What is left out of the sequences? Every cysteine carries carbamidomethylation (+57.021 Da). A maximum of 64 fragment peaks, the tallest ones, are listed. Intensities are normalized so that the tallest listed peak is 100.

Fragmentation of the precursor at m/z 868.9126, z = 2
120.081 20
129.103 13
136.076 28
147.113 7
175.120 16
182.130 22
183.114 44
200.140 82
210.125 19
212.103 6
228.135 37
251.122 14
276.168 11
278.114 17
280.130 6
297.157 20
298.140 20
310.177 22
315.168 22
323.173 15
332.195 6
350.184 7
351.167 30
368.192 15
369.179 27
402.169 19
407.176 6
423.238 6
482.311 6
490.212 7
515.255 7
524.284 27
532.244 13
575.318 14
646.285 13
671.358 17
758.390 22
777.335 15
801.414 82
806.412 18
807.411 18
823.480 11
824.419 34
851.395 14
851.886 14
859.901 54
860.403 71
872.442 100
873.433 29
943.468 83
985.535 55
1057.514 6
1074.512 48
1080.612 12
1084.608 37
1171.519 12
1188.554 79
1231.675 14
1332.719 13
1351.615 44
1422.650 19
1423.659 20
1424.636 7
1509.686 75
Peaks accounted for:
y1 +R: 175.120
y2 +T: 276.168
y3 +F: 423.238
y4 +T: 524.284
y5 +F: 671.358
y6 +S: 758.390
y8 +AN: 943.468
y9 +M: 1074.512
y10 +N: 1188.554
y11 +Y: 1351.615
y12 +A: 1422.650
y13 +S: 1509.686
b2 +QV: 228.135
b3 +S: 315.168
y10-NH3: 1171.519
b2-H2O: 210.125
b3-H2O: 297.157
b3-NH3: 298.140
b4-H2O: 368.192
b4-NH3: 369.179
b5-NH3: 532.244
b6-NH3: 646.285
b7-NH3: 777.335
a2: 200.140
prec-H2O++: 859.901
prec-NH3++: 860.403
YN internal: 278.114
immonium F: 120.081
immonium Y: 136.076
y12 M+1: 1423.659
Putative peptide: QVSAYNMANSFTFTR
P(correct): 0.99
Mods: none
Chemical formula: C76H113N21O24S
Monoisotopic mass: 1735.7988 Da
Precursor error: +6.8 ppm
Intensity explained: 57%
From protein: Plexin-A3 (PLXNA3, P51805)
Location: 1579-1593
Measured neutral mass: 1735.811 Da
Residues whose order the peaks leave open: Q1-V2, A8-N9

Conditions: Sample source (organism): Homo sapiens. Digestion of the proteins employed trypsin. Dissociation method: HCD.